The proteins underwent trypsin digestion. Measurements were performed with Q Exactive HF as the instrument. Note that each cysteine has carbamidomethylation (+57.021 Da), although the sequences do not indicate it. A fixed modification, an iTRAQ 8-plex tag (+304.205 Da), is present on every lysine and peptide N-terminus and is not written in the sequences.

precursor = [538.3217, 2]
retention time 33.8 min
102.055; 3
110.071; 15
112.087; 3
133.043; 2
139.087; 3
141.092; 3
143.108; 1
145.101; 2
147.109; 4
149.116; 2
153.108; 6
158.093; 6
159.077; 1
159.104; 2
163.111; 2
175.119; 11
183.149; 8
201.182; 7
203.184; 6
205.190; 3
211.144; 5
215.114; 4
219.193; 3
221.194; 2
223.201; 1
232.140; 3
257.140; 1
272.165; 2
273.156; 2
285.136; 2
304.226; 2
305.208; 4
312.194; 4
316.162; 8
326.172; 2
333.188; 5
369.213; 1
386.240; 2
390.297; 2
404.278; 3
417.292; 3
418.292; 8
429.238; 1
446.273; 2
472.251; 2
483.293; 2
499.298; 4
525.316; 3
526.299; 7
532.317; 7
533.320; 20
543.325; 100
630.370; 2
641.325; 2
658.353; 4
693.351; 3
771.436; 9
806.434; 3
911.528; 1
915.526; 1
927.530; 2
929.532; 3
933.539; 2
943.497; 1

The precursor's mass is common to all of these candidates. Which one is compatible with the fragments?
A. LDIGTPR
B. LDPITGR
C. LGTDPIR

B fits best. Matched b and y ions: 6 for A, 10 for B and 3 for C.

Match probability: 99%
Assignments: 175.119 = y1 | 232.140 = y2 | 333.188 = y3 | 446.273 = y4 | 543.325 = y5 | 272.165 = y5^2 | 658.353 = y6 | 418.292 = b1 | 533.320 = b2 | 630.370 = b3 | 158.093 = y1-17 | 215.114 = y2-17 | 316.162 = y3-17 | 525.316 = y5-18 | 526.299 = y5-17 | 641.325 = y6-17 | 159.077 = int. TG | 183.149 = int. PI-28 | 211.144 = int. PI | 312.194 = int. PIT | 326.172 = int. DPI | 369.213 = int. PITG | 112.087 = imm R-17